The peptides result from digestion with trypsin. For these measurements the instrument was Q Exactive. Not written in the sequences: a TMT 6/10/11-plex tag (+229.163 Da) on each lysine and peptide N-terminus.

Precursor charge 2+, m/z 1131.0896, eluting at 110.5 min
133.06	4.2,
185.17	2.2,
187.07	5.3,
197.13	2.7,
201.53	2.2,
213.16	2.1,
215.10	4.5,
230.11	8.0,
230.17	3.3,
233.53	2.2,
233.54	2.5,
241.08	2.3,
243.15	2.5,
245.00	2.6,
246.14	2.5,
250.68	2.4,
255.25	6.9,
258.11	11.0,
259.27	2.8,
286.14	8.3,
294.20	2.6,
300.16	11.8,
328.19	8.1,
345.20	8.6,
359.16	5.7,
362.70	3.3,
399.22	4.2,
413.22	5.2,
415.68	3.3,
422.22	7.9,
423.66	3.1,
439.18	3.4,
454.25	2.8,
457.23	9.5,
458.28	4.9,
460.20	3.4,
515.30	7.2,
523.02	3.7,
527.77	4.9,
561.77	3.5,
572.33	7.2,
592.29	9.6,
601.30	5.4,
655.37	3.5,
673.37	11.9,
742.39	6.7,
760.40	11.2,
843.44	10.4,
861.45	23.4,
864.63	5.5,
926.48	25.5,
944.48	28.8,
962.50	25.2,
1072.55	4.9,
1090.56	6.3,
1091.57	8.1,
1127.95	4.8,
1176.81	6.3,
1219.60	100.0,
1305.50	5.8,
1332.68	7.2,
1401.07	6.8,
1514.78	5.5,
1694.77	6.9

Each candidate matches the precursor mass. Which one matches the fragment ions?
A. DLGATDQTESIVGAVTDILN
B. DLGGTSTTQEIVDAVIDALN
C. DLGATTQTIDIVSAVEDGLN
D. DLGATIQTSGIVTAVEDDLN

Candidate B. Tally of matched b and y ions: 5 for A, 13 for B, 5 for C and 5 for D.

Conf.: very strong, 99%
Peaks accounted for:
mz,ion
133.06,y1
185.17,internal IV-CO
187.07,internal DA
213.16,internal IV
215.10,internal VD
230.11,internal TQ
230.17,whole tag
246.14,y2
258.11,internal QE
286.14,internal VDA
300.16,y3-NH3
328.19,internal IVD
345.20,b1
359.16,internal TQE
399.22,internal IVDA
457.23,internal EIVD
458.28,b2
460.20,internal TTQE
515.30,b3
572.33,b4
655.37,b5-H2O
673.37,b5
742.39,b6-H2O
760.40,b6
843.44,b7-H2O
861.45,b7
944.48,b8-H2O
962.50,b8
1072.55,b9-H2O
1090.56,b9
1219.60,b10
1332.68,b11